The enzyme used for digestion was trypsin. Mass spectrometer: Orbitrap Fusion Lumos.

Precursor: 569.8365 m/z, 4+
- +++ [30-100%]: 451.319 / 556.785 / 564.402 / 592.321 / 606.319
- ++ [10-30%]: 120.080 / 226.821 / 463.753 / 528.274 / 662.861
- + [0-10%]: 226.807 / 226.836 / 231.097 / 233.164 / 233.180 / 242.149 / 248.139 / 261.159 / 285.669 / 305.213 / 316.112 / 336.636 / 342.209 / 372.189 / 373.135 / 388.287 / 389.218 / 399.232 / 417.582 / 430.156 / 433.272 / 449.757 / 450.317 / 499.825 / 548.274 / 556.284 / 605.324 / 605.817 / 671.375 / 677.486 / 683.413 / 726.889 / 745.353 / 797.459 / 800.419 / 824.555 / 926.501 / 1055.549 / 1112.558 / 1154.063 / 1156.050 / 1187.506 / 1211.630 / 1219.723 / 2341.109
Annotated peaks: 120.080: imm F | 233.164: internal FL-CO | 242.149: internal IQ | 261.159: internal FL | 285.669: b2++ | 305.213: whole tag | 316.112: internal EEG | 342.209: b3++ | 373.135: internal NEE | 389.218: internal IQF | 399.232: b4++ | 430.156: internal NEEG | 433.272: b1 | 451.319: y1 | 463.753: b5++ | 528.274: b6++ | 548.274: b7-NH3++ | 556.785: b7++ | 564.402: y2 | 606.319: b8++ | 662.861: b9++ | 677.486: y3 | 683.413: b3 | 726.889: b10++ | 797.459: b4 | 800.419: b11++ | 824.555: y4 | 926.501: b5 | 1055.549: b6 | 1112.558: b7 | 1211.630: b8
Assignment: (tmtpro)-QHLNEEGVIQFLLK(tmtpro), very high, 99%
Elemental formula: C92[13C]14H172N22[15N]4O28
Calculated monoisotopic mass: 2275.3185 Da
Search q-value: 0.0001